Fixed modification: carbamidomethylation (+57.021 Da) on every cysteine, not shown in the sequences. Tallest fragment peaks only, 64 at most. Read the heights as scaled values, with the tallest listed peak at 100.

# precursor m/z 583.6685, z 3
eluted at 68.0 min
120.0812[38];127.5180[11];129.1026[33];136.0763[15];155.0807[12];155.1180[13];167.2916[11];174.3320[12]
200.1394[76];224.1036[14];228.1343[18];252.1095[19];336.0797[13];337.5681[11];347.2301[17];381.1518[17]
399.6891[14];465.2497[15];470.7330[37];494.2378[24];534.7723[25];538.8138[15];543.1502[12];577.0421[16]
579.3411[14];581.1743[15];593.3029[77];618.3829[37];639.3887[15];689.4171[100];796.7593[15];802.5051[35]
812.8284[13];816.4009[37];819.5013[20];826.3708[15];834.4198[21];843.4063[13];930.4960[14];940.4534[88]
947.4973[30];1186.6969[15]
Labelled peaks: 347.2301 (y3 +SLK) | 618.3829 (y6 +SIA) | 689.4171 (y7 +A) | 802.5051 (y8 +I) | 252.1095 (b2 +NH) | 381.1518 (b3 +E) | 494.2378 (b4 +I) | 593.3029 (b5 +V) | 834.4198 (b8 +PGS) | 947.4973 (b9 +L) | 129.1026 (y1-H2O) | 816.4009 (b8-H2O) | 465.2497 (b9-H2O 2+) | 155.0807 (internal PG)
Potential peptides:
1. NHEIVPGSLIASIASLK, 99%
Elemental formula: C78H133N21O24 | Protein: Serine/threonine-protein kinase RIO2 (RIOK2, Q9BVS4) | Observed mass: 1747.984 Da | Order not shown by the fragments: N1-H2, P6-S8, S12-A14, S15-K17

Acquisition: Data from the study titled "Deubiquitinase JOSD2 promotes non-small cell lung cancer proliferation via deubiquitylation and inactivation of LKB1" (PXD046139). Organism(s): Homo sapiens. Conditions of this sample: material: cell lysate affinity pull-down. Protein cleavage by trypsin. The peptide ions were fragmented by HCD; the mass spectrometer was Q Exactive Plus.